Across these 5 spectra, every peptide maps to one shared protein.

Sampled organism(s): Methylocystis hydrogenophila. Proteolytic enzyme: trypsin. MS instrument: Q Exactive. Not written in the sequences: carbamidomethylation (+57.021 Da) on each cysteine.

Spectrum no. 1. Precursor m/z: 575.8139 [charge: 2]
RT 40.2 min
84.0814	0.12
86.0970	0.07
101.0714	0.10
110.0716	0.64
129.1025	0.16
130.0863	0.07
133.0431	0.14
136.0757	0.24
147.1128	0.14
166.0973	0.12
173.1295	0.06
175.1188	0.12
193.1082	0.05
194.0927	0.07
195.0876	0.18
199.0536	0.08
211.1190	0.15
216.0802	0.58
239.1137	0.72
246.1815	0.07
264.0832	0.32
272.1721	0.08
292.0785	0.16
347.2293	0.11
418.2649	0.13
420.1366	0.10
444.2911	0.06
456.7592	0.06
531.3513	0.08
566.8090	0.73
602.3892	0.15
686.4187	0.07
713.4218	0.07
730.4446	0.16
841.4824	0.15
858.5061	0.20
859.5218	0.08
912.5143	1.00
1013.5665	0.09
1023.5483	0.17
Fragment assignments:
175.1188,y1
444.2911,y4
686.4187,y6
912.5143,y8
456.7592,y8++
1013.5665,y9
239.1137,b2
211.1190,a2
566.8090,precursor-H2O++
86.0970,immonium L/I
110.0716,immonium H
Proposed sequence: HTPEIEAVVR (high)

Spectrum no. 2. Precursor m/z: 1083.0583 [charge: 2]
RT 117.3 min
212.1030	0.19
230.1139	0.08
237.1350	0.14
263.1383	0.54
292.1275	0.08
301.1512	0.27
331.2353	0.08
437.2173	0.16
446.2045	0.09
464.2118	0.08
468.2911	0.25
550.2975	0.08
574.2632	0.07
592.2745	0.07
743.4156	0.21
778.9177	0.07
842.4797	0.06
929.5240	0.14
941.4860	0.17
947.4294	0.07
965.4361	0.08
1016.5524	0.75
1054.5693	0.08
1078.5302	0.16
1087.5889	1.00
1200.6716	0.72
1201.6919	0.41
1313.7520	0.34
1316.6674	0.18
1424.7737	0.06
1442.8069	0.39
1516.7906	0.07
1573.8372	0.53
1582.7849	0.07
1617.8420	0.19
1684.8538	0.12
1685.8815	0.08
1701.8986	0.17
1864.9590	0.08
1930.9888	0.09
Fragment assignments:
331.2353,y3
468.2911,y4
743.4156,y6
842.4797,y7
929.5240,y8
1016.5524,y9
1087.5889,y10
1200.6716,y11
1313.7520,y12
1442.8069,y13
1573.8372,y14
1701.8986,y15
1864.9590,y16
230.1139,b3
301.1512,b4
464.2118,b5
592.2745,b6
965.4361,b9
1078.5302,b10
1424.7737,y13-H2O
778.9177,y14-NH3++
1684.8538,y15-NH3
212.1030,b3-H2O
446.2045,b5-H2O
574.2632,b6-H2O
947.4294,b9-H2O
292.1275,YQ internal
Proposed sequence: GTAAYQMELLASSVFQHALK (high)

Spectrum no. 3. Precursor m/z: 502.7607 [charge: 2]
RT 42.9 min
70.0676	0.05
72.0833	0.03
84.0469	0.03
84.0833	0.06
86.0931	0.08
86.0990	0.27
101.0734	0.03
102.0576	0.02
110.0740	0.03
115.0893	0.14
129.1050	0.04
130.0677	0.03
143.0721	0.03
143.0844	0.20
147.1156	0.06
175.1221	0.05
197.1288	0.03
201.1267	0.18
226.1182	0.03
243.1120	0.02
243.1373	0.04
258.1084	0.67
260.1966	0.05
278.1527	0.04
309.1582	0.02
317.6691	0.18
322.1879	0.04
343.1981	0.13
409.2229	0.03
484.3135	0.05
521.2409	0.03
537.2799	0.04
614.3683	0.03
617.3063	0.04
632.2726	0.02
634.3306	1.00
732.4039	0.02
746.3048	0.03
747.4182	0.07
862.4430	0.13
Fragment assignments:
175.1221,y1
322.1879,y2
409.2229,y3
537.2799,y4
634.3306,y5
317.6691,y5++
747.4182,y6
862.4430,y7
258.1084,b3
617.3063,y5-NH3
309.1582,y5-NH3++
226.1182,PQ internal
86.0990,immonium L/I
Proposed sequence: AADIPQSFR (high)

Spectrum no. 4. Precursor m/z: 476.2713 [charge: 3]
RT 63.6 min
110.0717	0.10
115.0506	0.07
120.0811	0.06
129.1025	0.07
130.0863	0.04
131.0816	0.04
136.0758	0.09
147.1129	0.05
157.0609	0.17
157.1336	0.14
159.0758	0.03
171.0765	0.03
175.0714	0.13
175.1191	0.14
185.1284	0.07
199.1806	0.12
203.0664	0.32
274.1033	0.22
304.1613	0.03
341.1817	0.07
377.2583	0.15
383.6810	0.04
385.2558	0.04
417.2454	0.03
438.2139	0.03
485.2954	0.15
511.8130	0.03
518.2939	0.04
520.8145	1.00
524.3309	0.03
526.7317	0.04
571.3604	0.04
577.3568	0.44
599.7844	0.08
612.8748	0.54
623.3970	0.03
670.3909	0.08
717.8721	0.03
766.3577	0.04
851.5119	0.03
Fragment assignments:
175.1191,y1
385.2558,y3
377.2583,y6++
485.2954,y8++
520.8145,y9++
577.3568,y10++
612.8748,y11++
670.3909,y12++
203.0664,b2
274.1033,b3
524.3309,y4-NH3
623.3970,y5-NH3
851.5119,y7-NH3
511.8130,y9-H2O++
175.0714,a2
157.1336,AL-CO internal
185.1284,AL internal
Proposed sequence: SDALATDLVRPLR (high)

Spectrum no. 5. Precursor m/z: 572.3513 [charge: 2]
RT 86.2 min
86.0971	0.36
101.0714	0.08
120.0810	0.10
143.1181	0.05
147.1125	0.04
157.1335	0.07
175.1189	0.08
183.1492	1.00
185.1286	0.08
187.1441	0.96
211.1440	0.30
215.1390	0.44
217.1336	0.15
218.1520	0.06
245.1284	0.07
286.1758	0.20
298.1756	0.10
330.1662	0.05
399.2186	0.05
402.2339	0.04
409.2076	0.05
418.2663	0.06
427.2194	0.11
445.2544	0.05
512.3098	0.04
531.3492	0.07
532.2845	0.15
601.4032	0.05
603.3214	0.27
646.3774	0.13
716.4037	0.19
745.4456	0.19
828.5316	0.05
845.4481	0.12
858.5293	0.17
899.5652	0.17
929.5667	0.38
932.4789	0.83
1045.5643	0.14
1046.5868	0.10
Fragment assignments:
147.1125,y1
218.1520,y2
418.2663,y4
531.3492,y5
646.3774,y6
745.4456,y7
858.5293,y8
929.5667,y9
215.1390,b2
286.1758,b3
187.1441,a2
157.1335,LA-CO internal
185.1286,LA internal
86.0971,immonium L/I
Proposed sequence: TLALVDLSIAK (high)

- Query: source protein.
  Phosphoenolpyruvate carboxylase (ppc, A0A3G8M6Q0, Methylocystis rosea).

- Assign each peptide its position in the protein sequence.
  HTPEIEAVVR (43-52), AADIPQSFR (298-306), SDALATDLVRPLR (381-393), GTAAYQMELLASSVFQHALK (654-673), TLALVDLSIAK (805-815).

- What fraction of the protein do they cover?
  The protein has 917 residues and they cover 63 of them (7%).